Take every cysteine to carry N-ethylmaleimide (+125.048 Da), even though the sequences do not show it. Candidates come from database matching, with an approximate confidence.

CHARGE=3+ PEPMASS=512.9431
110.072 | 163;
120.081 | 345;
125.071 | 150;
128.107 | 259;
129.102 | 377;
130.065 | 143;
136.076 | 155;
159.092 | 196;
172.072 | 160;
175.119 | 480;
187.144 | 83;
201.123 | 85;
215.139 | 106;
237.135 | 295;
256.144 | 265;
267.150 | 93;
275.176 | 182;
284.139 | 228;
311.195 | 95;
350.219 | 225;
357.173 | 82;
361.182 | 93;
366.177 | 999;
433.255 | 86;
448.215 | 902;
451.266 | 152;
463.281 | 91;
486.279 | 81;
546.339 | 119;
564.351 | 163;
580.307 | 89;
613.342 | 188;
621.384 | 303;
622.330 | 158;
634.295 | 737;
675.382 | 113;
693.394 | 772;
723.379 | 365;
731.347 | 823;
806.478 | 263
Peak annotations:
175.119: y1
361.182: y3
448.215: y4
634.295: y5
731.347: y6
366.177: y6^2
237.135: b2
350.219: b3
451.266: b4
564.351: b5
693.394: b6
806.478: b7
357.173: y6-18^2
433.255: b4-18
546.339: b5-18
675.382: b6-18
187.144: internal IT-28
215.139: internal IT
256.144: internal PW-28
284.139: internal PW
110.072: imm H
159.092: imm W
Top hit: VHITLELPWSADR (confidence 0.99)
Formula: C70H109N19O20; Precursor mass error: -1.4 ppm; Cleavages seen: 10 of 12; Species: Drosophila melanogaster; Neutral mass: 1535.807 Da

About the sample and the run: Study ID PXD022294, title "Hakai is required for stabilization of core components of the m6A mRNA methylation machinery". The material is from Drosophila melanogaster. Sample conditions: strain: S2R+; material: cells; genotype: control knockdown (lacZ dsRNA). Enzyme: trypsin. Instrument and fragmentation method: Q Exactive Plus, HCD.